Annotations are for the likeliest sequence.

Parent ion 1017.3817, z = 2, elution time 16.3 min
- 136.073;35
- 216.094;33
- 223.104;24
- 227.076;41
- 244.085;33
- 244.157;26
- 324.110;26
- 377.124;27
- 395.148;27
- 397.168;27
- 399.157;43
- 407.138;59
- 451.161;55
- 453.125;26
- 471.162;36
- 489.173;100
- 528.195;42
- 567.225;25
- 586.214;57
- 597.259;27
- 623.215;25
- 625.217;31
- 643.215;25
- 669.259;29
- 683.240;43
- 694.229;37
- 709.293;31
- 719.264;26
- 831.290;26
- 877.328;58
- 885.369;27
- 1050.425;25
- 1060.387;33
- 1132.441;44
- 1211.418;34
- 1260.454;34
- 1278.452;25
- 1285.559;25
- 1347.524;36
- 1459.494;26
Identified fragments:
377.12: y3 +NED
669.26: y5 +YE
399.16: b4
528.20: b5 +E
643.22: b6 +D
877.33: b8 +SF
1278.45: b12
625.22: b6-H2O
1060.39: b10-H2O
1132.44: b11-NH3
1260.45: b12-H2O
1347.52: b13-H2O
136.07: imm Y
Leading candidate: GPEDEDSFSNAESYENED (high, 90%)
Elemental formula: C82H112N20O41 | Calculated monoisotopic mass: 2032.7294 Da | Error: +9.6 ppm | Matched intensity: 33% | Backbone bonds with an ion: 7 of 17 | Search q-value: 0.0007 | Neutral mass: 2032.749 Da | Residues the ladder does not order: G1-D4, S7-F8, S9-E12, Y14-E15, N16-D18

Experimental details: Species sampled: Homo sapiens. The analysis was done without digesting the sample with a protease. Acquired on TripleTOF 5600.